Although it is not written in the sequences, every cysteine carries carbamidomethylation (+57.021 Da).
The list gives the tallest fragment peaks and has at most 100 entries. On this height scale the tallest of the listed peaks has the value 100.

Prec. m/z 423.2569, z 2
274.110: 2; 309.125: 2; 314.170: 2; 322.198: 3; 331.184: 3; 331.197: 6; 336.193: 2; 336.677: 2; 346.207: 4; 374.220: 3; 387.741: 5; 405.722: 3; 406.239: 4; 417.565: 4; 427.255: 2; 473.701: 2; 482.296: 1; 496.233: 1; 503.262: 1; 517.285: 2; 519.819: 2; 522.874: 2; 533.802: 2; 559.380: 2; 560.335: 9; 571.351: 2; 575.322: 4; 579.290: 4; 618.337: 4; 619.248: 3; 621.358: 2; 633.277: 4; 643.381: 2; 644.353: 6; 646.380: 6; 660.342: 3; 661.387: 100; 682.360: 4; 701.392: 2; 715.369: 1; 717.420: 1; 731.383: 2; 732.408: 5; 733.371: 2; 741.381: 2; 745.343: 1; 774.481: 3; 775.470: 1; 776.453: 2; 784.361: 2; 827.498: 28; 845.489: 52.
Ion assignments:
y(3) 346.207
y(4) 560.335
y(5) 661.387
y(5) 2+ 331.197
y(6) 774.481
y(6) 2+ 387.741
b(5) 571.351
y(5)-H2O 643.381
y(5)-NH3 644.353
y(5)-H2O 2+ 322.198
b(4)-H2O 482.296
Interpretation: AITK[+86.0368]AQK (45%); alternatively ALTK[+86.0368]AQK (45%)
The sequence fits with Ile and with Leu.
Precursor neutral mass: 844.499 Da

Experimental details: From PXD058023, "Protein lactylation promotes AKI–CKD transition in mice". The sample analysed here came from Mus musculus. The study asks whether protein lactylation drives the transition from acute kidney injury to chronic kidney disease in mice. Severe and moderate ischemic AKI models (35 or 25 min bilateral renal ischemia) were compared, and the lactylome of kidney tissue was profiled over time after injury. Recorded for this sample: material: kidney. For digestion, trypsin was used. MS used: timsTOF Pro. Charge deconvolution was applied to those fragments whose charge was readable.